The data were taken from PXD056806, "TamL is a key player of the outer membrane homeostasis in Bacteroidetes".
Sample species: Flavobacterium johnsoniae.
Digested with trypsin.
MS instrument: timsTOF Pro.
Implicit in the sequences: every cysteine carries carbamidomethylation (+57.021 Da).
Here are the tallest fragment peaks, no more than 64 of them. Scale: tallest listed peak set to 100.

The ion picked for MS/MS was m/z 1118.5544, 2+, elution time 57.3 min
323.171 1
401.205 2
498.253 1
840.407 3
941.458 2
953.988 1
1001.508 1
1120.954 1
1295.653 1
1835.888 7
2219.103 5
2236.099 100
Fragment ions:
1295.653  y12
1835.888  y18
953.988  y19²⁺ +A
401.205  b4
498.253  b5 +P
840.407  b9
941.458  b10 +T
1001.508  y20-H2O²⁺
2236.099  parent
Top hit: TDLAPAAAETPEEAPAAEEKPK (confidence 0.60)
Observed mass: 2235.094 Da